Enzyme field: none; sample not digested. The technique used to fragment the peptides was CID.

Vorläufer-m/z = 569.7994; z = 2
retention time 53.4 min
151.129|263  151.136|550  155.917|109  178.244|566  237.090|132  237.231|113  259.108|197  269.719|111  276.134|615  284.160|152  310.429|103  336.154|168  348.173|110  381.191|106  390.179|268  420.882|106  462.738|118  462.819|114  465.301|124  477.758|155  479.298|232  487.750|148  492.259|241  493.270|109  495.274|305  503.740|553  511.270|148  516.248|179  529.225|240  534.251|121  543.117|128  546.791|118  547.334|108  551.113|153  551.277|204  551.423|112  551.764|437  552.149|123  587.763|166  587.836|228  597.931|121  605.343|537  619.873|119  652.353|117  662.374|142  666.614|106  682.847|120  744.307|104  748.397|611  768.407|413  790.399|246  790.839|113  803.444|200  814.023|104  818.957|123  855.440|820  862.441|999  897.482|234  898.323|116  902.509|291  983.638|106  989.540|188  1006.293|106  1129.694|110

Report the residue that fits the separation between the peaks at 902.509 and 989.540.
The observed gap, 87.031, agrees with the residue mass of serine (S), 87.032.

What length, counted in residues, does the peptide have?
The peptide has 10 residues.

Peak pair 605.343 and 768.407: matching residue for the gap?
It works out to 163.064, which fits tyrosine (Y) (residue mass 163.063).

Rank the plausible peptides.
SPVSYLRVSM
Confidence: 0.99

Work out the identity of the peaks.
* 237.090 = y2
* 284.160 = b3
* 336.154 = y3
* 477.758 = y8^2
* 492.259 = y4
* 495.274 = b9^2
* 516.248 = b5-18
* 534.251 = b5
* 605.343 = y5
* 768.407 = y6
* 803.444 = b7
* 855.440 = y7
* 902.509 = b8
* 989.540 = b9
Apparently also in the isolation window: FQNPFRSEL/2 at m/z 569.29, with b2 276.134, b3 390.179, y6 748.397, b6 790.399, y7 862.441